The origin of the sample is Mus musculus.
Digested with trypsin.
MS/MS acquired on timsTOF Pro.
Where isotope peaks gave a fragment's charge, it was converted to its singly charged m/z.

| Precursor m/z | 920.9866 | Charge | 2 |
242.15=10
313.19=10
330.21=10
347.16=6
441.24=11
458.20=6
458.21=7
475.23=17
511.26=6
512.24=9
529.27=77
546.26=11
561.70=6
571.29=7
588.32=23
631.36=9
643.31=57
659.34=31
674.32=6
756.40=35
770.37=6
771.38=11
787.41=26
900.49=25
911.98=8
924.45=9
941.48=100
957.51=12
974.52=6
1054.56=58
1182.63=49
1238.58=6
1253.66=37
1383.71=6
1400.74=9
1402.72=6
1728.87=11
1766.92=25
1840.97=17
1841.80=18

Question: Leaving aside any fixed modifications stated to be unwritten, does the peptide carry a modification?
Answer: No modifications to list.

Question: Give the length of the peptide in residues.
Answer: Number of residues: 16.

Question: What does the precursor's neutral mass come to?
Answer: 1839.959 Da, found by subtracting 1.00728 from the m/z and multiplying the difference by 2.

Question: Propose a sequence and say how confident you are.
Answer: IQAQFAQLGQLNPQER
Confidence: 99%

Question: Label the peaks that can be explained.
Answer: 242.15 b2, 313.19 b3, 441.24 b4, 475.23 internal QAQF, 511.26 y4-H2O, 512.24 y4-NH3, 529.27 y4, 571.29 b5-NH3, 588.32 b5, 631.36 a6, 643.31 y5, 659.34 b6, 756.40 y6, 770.37 b7-NH3, 787.41 b7, 900.49 b8, 911.98 prec-H2O²⁺, 924.45 y8-NH3, 941.48 y8, 957.51 b9, 1054.56 y9, 1182.63 y10, 1253.66 y11, 1383.71 y12-NH3, 1400.74 y12, 1840.97 prec

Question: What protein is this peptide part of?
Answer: Signal transducer and activator of transcription 5A (Stat5a, P42230), residues 182 to 197; number of other genes with the same peptide: 1.

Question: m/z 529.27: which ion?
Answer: Peak at m/z 529.27, assigned y4: the last 4 residues (PQER), charge 1+.

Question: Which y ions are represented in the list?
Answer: y4, y5, y6, y8, y9, y10, y11 and y12.

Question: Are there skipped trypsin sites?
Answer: Zero missed sites.